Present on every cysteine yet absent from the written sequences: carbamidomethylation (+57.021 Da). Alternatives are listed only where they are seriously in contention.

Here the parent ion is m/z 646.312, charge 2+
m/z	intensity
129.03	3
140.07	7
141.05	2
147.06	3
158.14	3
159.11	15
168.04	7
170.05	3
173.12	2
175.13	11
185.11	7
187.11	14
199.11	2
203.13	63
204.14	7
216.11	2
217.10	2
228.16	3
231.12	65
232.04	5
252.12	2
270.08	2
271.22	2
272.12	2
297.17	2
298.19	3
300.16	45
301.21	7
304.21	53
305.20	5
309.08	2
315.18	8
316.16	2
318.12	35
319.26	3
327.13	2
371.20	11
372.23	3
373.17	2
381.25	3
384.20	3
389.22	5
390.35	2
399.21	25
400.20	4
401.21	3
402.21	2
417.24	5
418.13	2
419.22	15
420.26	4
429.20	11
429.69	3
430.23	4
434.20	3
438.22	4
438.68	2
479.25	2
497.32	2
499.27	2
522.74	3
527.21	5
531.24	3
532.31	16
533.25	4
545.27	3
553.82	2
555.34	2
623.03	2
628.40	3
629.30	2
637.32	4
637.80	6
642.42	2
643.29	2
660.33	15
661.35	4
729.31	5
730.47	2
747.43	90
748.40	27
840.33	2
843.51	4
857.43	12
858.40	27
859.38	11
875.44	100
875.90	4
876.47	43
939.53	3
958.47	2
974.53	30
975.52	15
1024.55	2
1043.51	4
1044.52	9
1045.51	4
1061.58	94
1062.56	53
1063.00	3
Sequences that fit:
* TESVQSQLDER, 99%
Molecular formula: C51H86N16O23; Explained intensity: 75%; Cleavages seen: 9 of 10; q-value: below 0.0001; From protein: Myo-inositol-1-phosphate synthase (Nmar_0649, A9A3B6); Protein positions: 249-259; Organism: Nitrosopumilus maritimus; Observed mass: 1290.609 Da; Order not shown by the fragments: T1-E2
Labelled peaks: 875.44 -> y7, 1061.58 -> y9, 747.43 -> y6, 231.12 -> b2, 203.13 -> a2, 1062.56 -> y9+i, 304.21 -> y2, 300.16 -> b3-H2O, 318.12 -> b3, 974.53 -> y8, 858.40 -> y7-NH3, 748.40 -> y6+i, 399.21 -> b4-H2O, 532.31 -> y4, 660.33 -> y5, 419.22 -> y3, 975.52 -> y8+i, 857.43 -> y7-H2O, 859.38 -> y7-NH3+i, 429.20 -> y7-H2O²⁺, 175.13 -> y1, 1044.52 -> y9-NH3, 527.21 -> b5-H2O, 417.24 -> b4, 389.22 -> a4, 533.25 -> y4+i, 1043.51 -> y9-H2O, 400.20 -> b4-H2O+i, 661.35 -> y5+i, 420.26 -> y3+i, 1045.51 -> y9-NH3+i, 545.27 -> b5, 158.14 -> y1-NH3, 642.42 -> y5-H2O, 418.13 -> b4+i

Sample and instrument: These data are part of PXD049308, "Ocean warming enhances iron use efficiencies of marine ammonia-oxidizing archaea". organism=Nitrosopumilus maritimus SCM1. Experimental condition: strain: SCM1; material: whole cells; medium: trace metal clean medium with 1 mM ammonia. Proteins were cut into peptides with trypsin. Note that the instrument was Orbitrap Fusion. Fragment tolerance: 0.5 m/z.